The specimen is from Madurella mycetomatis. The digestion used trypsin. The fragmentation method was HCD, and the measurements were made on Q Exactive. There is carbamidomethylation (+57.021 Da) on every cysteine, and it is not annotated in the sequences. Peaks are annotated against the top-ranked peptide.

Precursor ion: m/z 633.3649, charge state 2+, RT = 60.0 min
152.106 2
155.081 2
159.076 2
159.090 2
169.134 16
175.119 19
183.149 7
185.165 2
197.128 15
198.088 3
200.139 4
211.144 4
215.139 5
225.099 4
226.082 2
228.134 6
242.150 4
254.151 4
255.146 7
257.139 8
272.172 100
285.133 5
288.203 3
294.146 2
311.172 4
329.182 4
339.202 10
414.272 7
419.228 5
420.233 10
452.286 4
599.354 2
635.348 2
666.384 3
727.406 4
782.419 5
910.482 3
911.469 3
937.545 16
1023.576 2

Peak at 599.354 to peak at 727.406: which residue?
Difference 128.052, in line with glutamine (Q) (residue mass 128.059).

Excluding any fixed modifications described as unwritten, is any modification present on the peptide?
No, nothing to report.

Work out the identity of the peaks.
175.119 (y(1)) | 183.149 (int PL-CO) | 197.128 (int LT-H2O) | 200.139 (a(3)) | 211.144 (int PL) | 215.139 (int LT) | 228.134 (b(3)) | 242.150 (int LQ) | 255.146 (y(2)-NH3) | 272.172 (y(2)) | 311.172 (b(4)-H2O) | 329.182 (b(4)) | 339.202 (int PLQ) | 452.286 (int PLQL) | 599.354 (y(5)) | 666.384 (int PLQLVD) | 727.406 (y(6)) | 937.545 (y(8))

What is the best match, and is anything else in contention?
1. GGLTPLQLVDPR (confident)

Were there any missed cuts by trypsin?
No missed cleavages.

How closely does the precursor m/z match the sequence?
That is an error of +1.0 ppm, since the calculated m/z is 633.3642.

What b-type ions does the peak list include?
b3 and b4.

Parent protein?
Ankyrin repeat domain-containing protein 1 (MMYC01_203871, A0A175W7L1), residues 137 to 148.